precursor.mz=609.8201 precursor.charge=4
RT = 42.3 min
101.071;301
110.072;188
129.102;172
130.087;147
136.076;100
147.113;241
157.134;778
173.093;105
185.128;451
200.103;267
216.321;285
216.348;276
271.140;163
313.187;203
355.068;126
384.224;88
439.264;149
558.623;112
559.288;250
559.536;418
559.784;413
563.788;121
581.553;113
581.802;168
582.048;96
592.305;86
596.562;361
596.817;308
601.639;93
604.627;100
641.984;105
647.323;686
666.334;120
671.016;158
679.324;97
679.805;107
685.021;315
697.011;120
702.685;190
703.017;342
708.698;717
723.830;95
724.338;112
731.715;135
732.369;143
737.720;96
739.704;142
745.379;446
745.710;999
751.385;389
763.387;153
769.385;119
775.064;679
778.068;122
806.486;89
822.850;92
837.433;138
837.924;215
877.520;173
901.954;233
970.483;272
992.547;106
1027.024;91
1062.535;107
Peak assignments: y1 147.113; y6 806.486; y7 877.520; y7++ 439.264; y8 992.547; y13++ 837.433; y13+++ 558.623; y14++ 901.954; y14+++ 601.639; y15++ 970.483; y15+++ 647.323; y16++ 1027.024; y16+++ 685.021; y17++ 1062.535; y17+++ 708.698; y18+++ 751.385; y18++++ 563.788; y19+++ 775.064; b2 185.128; b3 313.187; b4 384.224; y1-H2O 129.102; y1-NH3 130.087; y12-NH3++ 763.387; a2 157.134; internal-AQ 200.103; internal-AQA 271.140; immonium Q 101.071; immonium H 110.072; immonium Y 136.076
Candidates:
1. LAQALHEMREQHDAQVRLYK	99%
Theoretical neutral mass: 2435.2492 Da
Intensity explained: 52%
Backbone bonds with an ion: 11 of 19
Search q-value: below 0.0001
Source protein: Lamin-B1 (Lmnb1, P14733)
Protein positions: 243-262
Organism: Mus musculus
Neutral mass: 2435.251 Da
Stretches of unproven order: M8-H12, Q15-Y19

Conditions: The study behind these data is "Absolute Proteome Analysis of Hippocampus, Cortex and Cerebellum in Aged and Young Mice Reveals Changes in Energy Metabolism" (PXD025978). organism=Mus musculus. Sample conditions: strain: C57BL/10J; extract: SDS lysate, MED FASP LysC and trypsin digest. Cleavage enzyme: trypsin. Instrument: Q Exactive HF; fragmentation: HCD.